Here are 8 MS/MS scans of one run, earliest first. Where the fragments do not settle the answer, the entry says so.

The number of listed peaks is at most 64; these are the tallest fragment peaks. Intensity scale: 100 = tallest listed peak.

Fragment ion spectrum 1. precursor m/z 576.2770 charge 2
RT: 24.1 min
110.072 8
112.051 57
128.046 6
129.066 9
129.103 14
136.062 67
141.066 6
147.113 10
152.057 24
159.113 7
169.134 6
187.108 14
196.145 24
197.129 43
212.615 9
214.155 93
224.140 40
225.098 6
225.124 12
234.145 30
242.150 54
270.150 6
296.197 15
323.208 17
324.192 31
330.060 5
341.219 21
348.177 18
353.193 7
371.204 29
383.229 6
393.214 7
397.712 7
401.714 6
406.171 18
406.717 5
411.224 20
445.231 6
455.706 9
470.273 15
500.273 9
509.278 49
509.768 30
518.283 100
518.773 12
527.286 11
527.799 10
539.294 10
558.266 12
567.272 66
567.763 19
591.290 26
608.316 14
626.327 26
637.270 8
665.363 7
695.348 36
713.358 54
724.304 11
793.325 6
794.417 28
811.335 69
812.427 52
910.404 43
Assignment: QLVSSS(ph)VHSK (confidence 99%)
Mass error: +0.9 ppm
Taxon: Homo sapiens
Peak identities:
110.072 8 "imm. H"
112.051 57 "none"
128.046 6 "none"
129.066 9 "none"
129.103 14 "y1-H2O+"
136.062 67 "none"
141.066 6 "none"
147.113 10 "y1+"
152.057 24 "none"
159.113 7 "int VS-CO"
169.134 6 "none"
187.108 14 "int VS"
196.145 24 "none"
197.129 43 "none"
212.615 9 "none"
214.155 93 "a2+"
224.140 40 "b2-H2O+"
225.098 6 "int HS"
225.124 12 "b2-NH3+"
234.145 30 "y2+"
242.150 54 "b2+"
270.150 6 "y5-H3PO4++"
296.197 15 "none"
323.208 17 "b3-H2O+"
324.192 31 "b3-NH3+"
330.060 5 "none"
341.219 21 "b3+"
348.177 18 "none"
353.193 7 "y3-H2O+"
371.204 29 "y3+"
383.229 6 "none"
393.214 7 "none"
397.712 7 "none"
401.714 6 "none"
406.171 18 "y7++"
406.717 5 "y8-H3PO4++"
411.224 20 "b4-NH3+"
445.231 6 "none"
455.706 9 "y8++"
470.273 15 "y4+"
500.273 9 "none"
509.278 49 "none"
509.768 30 "none"
518.283 100 "none"
518.773 12 "none"
527.286 11 "parent-H3PO4++"
527.799 10 "none"
539.294 10 "y5-H3PO4+"
558.266 12 "none"
567.272 66 "parent-H2O++"
567.763 19 "parent-NH3++"
591.290 26 "none"
608.316 14 "none"
626.327 26 "y6-H3PO4+"
637.270 8 "y5+"
665.363 7 "none"
695.348 36 "none"
713.358 54 "y7-H3PO4+"
724.304 11 "y6+"
793.325 6 "y7-H2O+"
794.417 28 "none"
811.335 69 "y7+"
812.427 52 "y8-H3PO4+"
910.404 43 "y8+"

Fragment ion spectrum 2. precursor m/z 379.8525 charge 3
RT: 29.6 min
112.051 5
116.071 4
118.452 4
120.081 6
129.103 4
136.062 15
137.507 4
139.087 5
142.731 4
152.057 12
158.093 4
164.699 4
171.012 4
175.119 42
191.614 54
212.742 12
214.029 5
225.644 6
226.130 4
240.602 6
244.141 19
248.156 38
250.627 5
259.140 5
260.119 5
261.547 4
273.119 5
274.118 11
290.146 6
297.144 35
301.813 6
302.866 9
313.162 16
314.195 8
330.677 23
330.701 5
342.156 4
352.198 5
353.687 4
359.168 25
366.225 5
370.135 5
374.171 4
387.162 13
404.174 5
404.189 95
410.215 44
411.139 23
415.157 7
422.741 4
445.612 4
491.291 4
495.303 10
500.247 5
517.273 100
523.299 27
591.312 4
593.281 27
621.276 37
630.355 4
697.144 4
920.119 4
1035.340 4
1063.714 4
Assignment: SRS(ph)PLLNDR (confidence 98%)
Mass error: +1.5 ppm
Taxon: Homo sapiens
Peak identities:
112.051 5 "none"
116.071 4 "none"
118.452 4 "none"
120.081 6 "none"
129.103 4 "none"
136.062 15 "none"
137.507 4 "none"
139.087 5 "none"
142.731 4 "none"
152.057 12 "none"
158.093 4 "y1-NH3+"
164.699 4 "none"
171.012 4 "none"
175.119 42 "y1+"
191.614 54 "none"
212.742 12 "none"
214.029 5 "none"
225.644 6 "none"
226.130 4 "b2-H2O+"
240.602 6 "none"
244.141 19 "b2+"
248.156 38 "none"
250.627 5 "y4-NH3++"
259.140 5 "y4++"
260.119 5 "none"
261.547 4 "none"
273.119 5 "y2-NH3+"
274.118 11 "none"
290.146 6 "y2+"
297.144 35 "none"
301.813 6 "none"
302.866 9 "none"
313.162 16 "b3-H3PO4+"
314.195 8 "none"
330.677 23 "none"
330.701 5 "none"
342.156 4 "none"
352.198 5 "none"
353.687 4 "none"
359.168 25 "b6-NH3++"
366.225 5 "none"
370.135 5 "none"
374.171 4 "none"
387.162 13 "y3-NH3+"
404.174 5 "none"
404.189 95 "y3+"
410.215 44 "b4-H3PO4+"
411.139 23 "b3+"
415.157 7 "none"
422.741 4 "none"
445.612 4 "none"
491.291 4 "none"
495.303 10 "none"
500.247 5 "y4-NH3+"
517.273 100 "y4+"
523.299 27 "b5-H3PO4+"
591.312 4 "none"
593.281 27 "a5+"
621.276 37 "b5+"
630.355 4 "y5+"
697.144 4 "none"
920.119 4 "none"
1035.340 4 "none"
1063.714 4 "none"

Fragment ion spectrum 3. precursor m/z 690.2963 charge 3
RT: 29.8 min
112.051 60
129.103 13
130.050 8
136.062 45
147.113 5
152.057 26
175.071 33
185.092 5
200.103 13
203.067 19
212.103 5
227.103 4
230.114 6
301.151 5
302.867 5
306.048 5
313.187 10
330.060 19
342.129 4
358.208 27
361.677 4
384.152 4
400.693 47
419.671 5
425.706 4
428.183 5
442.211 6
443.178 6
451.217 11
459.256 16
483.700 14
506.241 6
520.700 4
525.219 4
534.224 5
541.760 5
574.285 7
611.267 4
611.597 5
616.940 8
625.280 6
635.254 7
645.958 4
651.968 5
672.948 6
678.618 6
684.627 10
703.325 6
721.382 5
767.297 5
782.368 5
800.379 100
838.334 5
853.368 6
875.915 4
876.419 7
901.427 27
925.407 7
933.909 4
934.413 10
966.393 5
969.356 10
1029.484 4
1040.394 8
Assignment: DSPSKSS(ph)AEAQTPEDTPNK (confidence 40%); else DSPSKS(ph)SAEAQTPEDTPNK (confidence 30%); else DSPS(ph)KSSAEAQTPEDTPNK (confidence 30%)
The doubt is over which residue is modified.
Taxon: Homo sapiens
Peak identities, taking the likeliest candidate:
112.051 60 "none"
129.103 13 "y1-H2O+"
130.050 8 "none"
136.062 45 "none"
147.113 5 "y1+"
152.057 26 "none"
175.071 33 "a2+"
185.092 5 "int SP"
200.103 13 "int AQ"
203.067 19 "b2+"
212.103 5 "int PN"
227.103 4 "int PE"
230.114 6 "int QT"
301.151 5 "int AQT"
302.867 5 "none"
306.048 5 "none"
313.187 10 "int PSK"
330.060 19 "none"
342.129 4 "int PED"
358.208 27 "y3+"
361.677 4 "none"
384.152 4 "none"
400.693 47 "y7++"
419.671 5 "none"
425.706 4 "none"
428.183 5 "none"
442.211 6 "y8-H2O++"
443.178 6 "int TPED"
451.217 11 "y8++"
459.256 16 "y4+"
483.700 14 "none"
506.241 6 "y9-H2O++"
520.700 4 "b10++"
525.219 4 "none"
534.224 5 "none"
541.760 5 "y10-H2O++"
574.285 7 "y5+"
611.267 4 "none"
611.597 5 "none"
616.940 8 "none"
625.280 6 "none"
635.254 7 "b12++"
645.958 4 "none"
651.968 5 "none"
672.948 6 "none"
678.618 6 "none"
684.627 10 "parent-NH3+++"
703.325 6 "y6+"
721.382 5 "none"
767.297 5 "none"
782.368 5 "y7-H2O+"
800.379 100 "y7+"
838.334 5 "none"
853.368 6 "none"
875.915 4 "none"
876.419 7 "none"
901.427 27 "y8+"
925.407 7 "none"
933.909 4 "y17++"
934.413 10 "none"
966.393 5 "none"
969.356 10 "b9+"
1029.484 4 "y9+"
1040.394 8 "b10+"

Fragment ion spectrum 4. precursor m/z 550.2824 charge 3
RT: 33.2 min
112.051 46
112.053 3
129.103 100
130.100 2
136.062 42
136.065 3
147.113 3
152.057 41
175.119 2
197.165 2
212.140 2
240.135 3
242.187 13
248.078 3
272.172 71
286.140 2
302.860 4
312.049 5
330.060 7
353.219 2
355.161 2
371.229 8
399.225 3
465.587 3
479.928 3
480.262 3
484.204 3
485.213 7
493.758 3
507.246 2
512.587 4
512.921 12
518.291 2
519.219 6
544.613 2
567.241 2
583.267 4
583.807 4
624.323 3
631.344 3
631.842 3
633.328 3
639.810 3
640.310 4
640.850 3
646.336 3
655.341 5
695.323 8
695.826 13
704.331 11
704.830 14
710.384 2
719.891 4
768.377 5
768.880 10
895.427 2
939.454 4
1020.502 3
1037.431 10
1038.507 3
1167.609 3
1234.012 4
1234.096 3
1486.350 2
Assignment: IKELKPEQETT(ph)PR (confidence 85%); else IKELKPEQET(ph)TPR (confidence 15%)
The doubt is over which residue is modified.
Mass error: +1.3 ppm
Taxon: Homo sapiens
Peak identities, taking the likeliest candidate:
112.051 46 "none"
112.053 3 "none"
129.103 100 "none"
130.100 2 "none"
136.062 42 "none"
136.065 3 "none"
147.113 3 "none"
152.057 41 "none"
175.119 2 "y1+"
197.165 2 "none"
212.140 2 "none"
240.135 3 "none"
242.187 13 "b2+"
248.078 3 "none"
272.172 71 "y2+"
286.140 2 "none"
302.860 4 "none"
312.049 5 "none"
330.060 7 "none"
353.219 2 "b3-H2O+"
355.161 2 "int PEQ"
371.229 8 "b3+"
399.225 3 "none"
465.587 3 "none"
479.928 3 "none"
480.262 3 "none"
484.204 3 "int PEQE"
485.213 7 "none"
493.758 3 "none"
507.246 2 "none"
512.587 4 "y12+++"
512.921 12 "none"
518.291 2 "none"
519.219 6 "y8++"
544.613 2 "parent-NH3+++"
567.241 2 "none"
583.267 4 "y9++"
583.807 4 "none"
624.323 3 "none"
631.344 3 "none"
631.842 3 "none"
633.328 3 "none"
639.810 3 "y10++"
640.310 4 "y10++ isotope"
640.850 3 "none"
646.336 3 "none"
655.341 5 "y11-H3PO4++"
695.323 8 "y11-H2O++"
695.826 13 "y11-H2O++ isotope"
704.331 11 "y11++"
704.830 14 "y11++ isotope"
710.384 2 "none"
719.891 4 "none"
768.377 5 "y12++"
768.880 10 "none"
895.427 2 "none"
939.454 4 "y8-H3PO4+"
1020.502 3 "none"
1037.431 10 "y8+"
1038.507 3 "none"
1167.609 3 "none"
1234.012 4 "none"
1234.096 3 "none"
1486.350 2 "none"

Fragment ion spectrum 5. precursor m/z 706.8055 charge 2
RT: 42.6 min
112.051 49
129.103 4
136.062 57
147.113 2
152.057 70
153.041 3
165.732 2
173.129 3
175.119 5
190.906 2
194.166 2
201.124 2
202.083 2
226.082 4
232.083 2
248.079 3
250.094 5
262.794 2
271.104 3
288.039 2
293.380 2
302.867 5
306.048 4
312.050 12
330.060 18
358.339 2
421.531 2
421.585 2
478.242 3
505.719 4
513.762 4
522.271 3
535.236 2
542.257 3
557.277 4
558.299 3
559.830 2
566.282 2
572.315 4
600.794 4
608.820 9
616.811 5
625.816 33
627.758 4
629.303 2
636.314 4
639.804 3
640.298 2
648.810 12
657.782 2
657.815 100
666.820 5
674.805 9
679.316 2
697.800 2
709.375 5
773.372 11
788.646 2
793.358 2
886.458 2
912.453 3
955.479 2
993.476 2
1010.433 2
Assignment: GGSSAS(ph)LHNSLM(ox)R (confidence 99%)
Mass error: +3.5 ppm
Taxon: Homo sapiens
Peak identities:
112.051 49 "none"
129.103 4 "none"
136.062 57 "none"
147.113 2 "none"
152.057 70 "none"
153.041 3 "none"
165.732 2 "none"
173.129 3 "none"
175.119 5 "y1+"
190.906 2 "none"
194.166 2 "none"
201.124 2 "none"
202.083 2 "b3+"
226.082 4 "none"
232.083 2 "none"
248.079 3 "none"
250.094 5 "none"
262.794 2 "none"
271.104 3 "b4-H2O+"
288.039 2 "none"
293.380 2 "none"
302.867 5 "none"
306.048 4 "none"
312.050 12 "none"
330.060 18 "none"
358.339 2 "none"
421.531 2 "none"
421.585 2 "none"
478.242 3 "y8-H3PO4++"
505.719 4 "none"
513.762 4 "y9-H3PO4++"
522.271 3 "y4+"
535.236 2 "none"
542.257 3 "b7-H3PO4+"
557.277 4 "y10-H3PO4++"
558.299 3 "none"
559.830 2 "none"
566.282 2 "none"
572.315 4 "y5-CH4SO+"
600.794 4 "y11-H3PO4++"
608.820 9 "none"
616.811 5 "none"
625.816 33 "none"
627.758 4 "none"
629.303 2 "y12-H3PO4++"
636.314 4 "y5+"
639.804 3 "none"
640.298 2 "none"
648.810 12 "none"
657.782 2 "none"
657.815 100 "parent-H3PO4++"
666.820 5 "none"
674.805 9 "parent-CH4SO++"
679.316 2 "b8-H3PO4+"
697.800 2 "parent-H2O++"
709.375 5 "y6-CH4SO+"
773.372 11 "y6+"
788.646 2 "none"
793.358 2 "b9-H3PO4+"
886.458 2 "y7+"
912.453 3 "none"
955.479 2 "y8-H3PO4+"
993.476 2 "b11-H3PO4+"
1010.433 2 "none"

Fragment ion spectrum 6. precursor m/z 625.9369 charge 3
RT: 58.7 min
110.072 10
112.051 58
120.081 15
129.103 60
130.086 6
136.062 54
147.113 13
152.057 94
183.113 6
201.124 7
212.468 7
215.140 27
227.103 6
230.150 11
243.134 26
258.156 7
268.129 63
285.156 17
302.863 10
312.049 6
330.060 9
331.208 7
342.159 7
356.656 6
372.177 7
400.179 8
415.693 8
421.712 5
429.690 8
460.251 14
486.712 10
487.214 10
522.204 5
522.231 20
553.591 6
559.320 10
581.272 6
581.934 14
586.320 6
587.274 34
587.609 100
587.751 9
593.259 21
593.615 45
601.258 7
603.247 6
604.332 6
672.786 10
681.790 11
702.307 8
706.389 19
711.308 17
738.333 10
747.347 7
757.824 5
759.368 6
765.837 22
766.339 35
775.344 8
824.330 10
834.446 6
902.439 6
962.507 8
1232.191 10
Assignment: TKDNDHFNAMTSLSS(ph)K (confidence 50%); else TKDNDHFNAMTSLS(ph)SK (confidence 35%); else TKDNDHFNAMTS(ph)LSSK (confidence 10%)
The doubt is over which residue is modified.
Taxon: Homo sapiens
Peak identities, taking the likeliest candidate:
110.072 10 "imm. H"
112.051 58 "none"
120.081 15 "imm. F"
129.103 60 "y1-H2O+"
130.086 6 "y1-NH3+"
136.062 54 "none"
147.113 13 "y1+"
152.057 94 "none"
183.113 6 "none"
201.124 7 "none"
212.468 7 "none"
215.140 27 "none"
227.103 6 "none"
230.150 11 "b2+"
243.134 26 "none"
258.156 7 "none"
268.129 63 "none"
285.156 17 "none"
302.863 10 "none"
312.049 6 "none"
330.060 9 "none"
331.208 7 "none"
342.159 7 "none"
356.656 6 "none"
372.177 7 "none"
400.179 8 "none"
415.693 8 "none"
421.712 5 "none"
429.690 8 "b7++"
460.251 14 "none"
486.712 10 "b8++"
487.214 10 "b8++ isotope"
522.204 5 "none"
522.231 20 "b9++"
553.591 6 "none"
559.320 10 "none"
581.272 6 "none"
581.934 14 "none"
586.320 6 "none"
587.274 34 "none"
587.609 100 "none"
587.751 9 "b10++"
593.259 21 "none"
593.615 45 "none"
601.258 7 "y5+"
603.247 6 "none"
604.332 6 "y6-H3PO4+"
672.786 10 "b12-H2O++"
681.790 11 "b12++"
702.307 8 "y6+"
706.389 19 "none"
711.308 17 "b6+"
738.333 10 "b13++"
747.347 7 "none"
757.824 5 "none"
759.368 6 "none"
765.837 22 "none"
766.339 35 "none"
775.344 8 "none"
824.330 10 "none"
834.446 6 "none"
902.439 6 "none"
962.507 8 "none"
1232.191 10 "none"

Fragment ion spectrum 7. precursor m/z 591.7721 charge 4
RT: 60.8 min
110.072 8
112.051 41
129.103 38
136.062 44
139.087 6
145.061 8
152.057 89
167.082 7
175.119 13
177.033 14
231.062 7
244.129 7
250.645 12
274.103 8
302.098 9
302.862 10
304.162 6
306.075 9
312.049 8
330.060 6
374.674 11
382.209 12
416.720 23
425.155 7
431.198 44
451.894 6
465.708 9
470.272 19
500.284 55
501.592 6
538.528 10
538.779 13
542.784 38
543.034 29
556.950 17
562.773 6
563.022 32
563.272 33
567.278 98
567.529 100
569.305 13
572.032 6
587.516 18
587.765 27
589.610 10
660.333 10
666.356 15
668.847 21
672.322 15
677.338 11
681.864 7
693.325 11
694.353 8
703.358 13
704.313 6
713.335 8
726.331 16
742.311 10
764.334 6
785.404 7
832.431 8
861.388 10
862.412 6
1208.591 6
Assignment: KDDALELQSHAKS(ph)PPS(ph)PVER (confidence 98%)
Mass error: +1.4 ppm
Taxon: Homo sapiens
Peak identities:
110.072 8 "imm. H"
112.051 41 "none"
129.103 38 "none"
136.062 44 "none"
139.087 6 "none"
145.061 8 "none"
152.057 89 "none"
167.082 7 "none"
175.119 13 "y1+"
177.033 14 "none"
231.062 7 "none"
244.129 7 "b2+"
250.645 12 "y4++"
274.103 8 "none"
302.098 9 "int DDA"
302.862 10 "none"
304.162 6 "y2+"
306.075 9 "none"
312.049 8 "none"
330.060 6 "none"
374.674 11 "none"
382.209 12 "y7-H3PO4++"
416.720 23 "none"
425.155 7 "none"
431.198 44 "y7++"
451.894 6 "none"
465.708 9 "y8-H3PO4++"
470.272 19 "none"
500.284 55 "y4+"
501.592 6 "none"
538.528 10 "none"
538.779 13 "none"
542.784 38 "none"
543.034 29 "none"
556.950 17 "none"
562.773 6 "none"
563.022 32 "none"
563.272 33 "none"
567.278 98 "parent-H3PO4++++"
567.529 100 "parent-H3PO4++++ isotope"
569.305 13 "y5-H3PO4+"
572.032 6 "none"
587.516 18 "parent-NH3++++"
587.765 27 "parent-NH3++++ isotope"
589.610 10 "none"
660.333 10 "b12-NH3++"
666.356 15 "y6-H3PO4+"
668.847 21 "b12++"
672.322 15 "b6+"
677.338 11 "none"
681.864 7 "none"
693.325 11 "none"
694.353 8 "none"
703.358 13 "b13-H3PO4++"
704.313 6 "none"
713.335 8 "none"
726.331 16 "none"
742.311 10 "none"
764.334 6 "y6+"
785.404 7 "b7+"
832.431 8 "none"
861.388 10 "y7+"
862.412 6 "y15-H3PO4++"
1208.591 6 "b11+"

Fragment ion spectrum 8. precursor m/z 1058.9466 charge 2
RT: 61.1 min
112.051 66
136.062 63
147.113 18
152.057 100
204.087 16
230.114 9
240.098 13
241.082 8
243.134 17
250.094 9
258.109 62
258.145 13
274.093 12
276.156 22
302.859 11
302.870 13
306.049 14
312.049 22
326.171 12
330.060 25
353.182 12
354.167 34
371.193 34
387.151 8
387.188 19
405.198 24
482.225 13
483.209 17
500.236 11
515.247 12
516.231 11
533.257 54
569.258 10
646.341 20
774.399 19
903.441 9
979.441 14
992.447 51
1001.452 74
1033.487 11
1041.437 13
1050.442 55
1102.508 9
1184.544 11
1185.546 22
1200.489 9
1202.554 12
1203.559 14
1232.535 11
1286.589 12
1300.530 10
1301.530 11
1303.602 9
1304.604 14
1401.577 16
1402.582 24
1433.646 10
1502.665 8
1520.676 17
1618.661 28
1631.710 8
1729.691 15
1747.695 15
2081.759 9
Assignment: QEIESETTS(ph)EEQIQEEK (confidence 60%); else QEIESETT(ph)SEEQIQEEK (confidence 35%)
The doubt is over which residue is modified.
Taxon: Homo sapiens
Peak identities, taking the likeliest candidate:
112.051 66 "none"
136.062 63 "none"
147.113 18 "y1+"
152.057 100 "none"
204.087 16 "none"
230.114 9 "a2+"
240.098 13 "b2-H2O+"
241.082 8 "b2-NH3+"
243.134 17 "int EI"
250.094 9 "none"
258.109 62 "b2+"
258.145 13 "y2-H2O+"
274.093 12 "none"
276.156 22 "y2+"
302.859 11 "none"
302.870 13 "none"
306.049 14 "none"
312.049 22 "none"
326.171 12 "none"
330.060 25 "none"
353.182 12 "b3-H2O+"
354.167 34 "b3-NH3+"
371.193 34 "b3+"
387.151 8 "int EEQ"
387.188 19 "y3-H2O+"
405.198 24 "y3+"
482.225 13 "b4-H2O+"
483.209 17 "b4-NH3+"
500.236 11 "b4+"
515.247 12 "y4-H2O+"
516.231 11 "y4-NH3+"
533.257 54 "y4+"
569.258 10 "b5-H2O+"
646.341 20 "y5+"
774.399 19 "y6+"
903.441 9 "y7+"
979.441 14 "none"
992.447 51 "none"
1001.452 74 "none"
1033.487 11 "none"
1041.437 13 "none"
1050.442 55 "none"
1102.508 9 "none"
1184.544 11 "none"
1185.546 22 "none"
1200.489 9 "none"
1202.554 12 "y10-H3PO4+"
1203.559 14 "y10-H3PO4+ isotope"
1232.535 11 "none"
1286.589 12 "none"
1300.530 10 "y10+"
1301.530 11 "y10+ isotope"
1303.602 9 "y11-H3PO4+"
1304.604 14 "y11-H3PO4+ isotope"
1401.577 16 "y11+"
1402.582 24 "y11+ isotope"
1433.646 10 "none"
1502.665 8 "none"
1520.676 17 "none"
1618.661 28 "none"
1631.710 8 "none"
1729.691 15 "none"
1747.695 15 "none"
2081.759 9 "none"

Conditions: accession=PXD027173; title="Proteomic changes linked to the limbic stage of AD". Derived from Homo sapiens. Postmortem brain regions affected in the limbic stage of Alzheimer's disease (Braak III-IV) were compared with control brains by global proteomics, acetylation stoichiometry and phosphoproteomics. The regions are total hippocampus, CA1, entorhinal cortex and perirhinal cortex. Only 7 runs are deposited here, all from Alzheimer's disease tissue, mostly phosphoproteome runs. Sample conditions: material: brain tissue, entorhinal cortex; clinical group: Alzheimer's disease (Braak stage III-IV); extract: Fe(III)-IMAC phosphopeptide enrichment. The digesting enzyme was trypsin. Mass spectrometer Q Exactive HF, fragmentation HCD.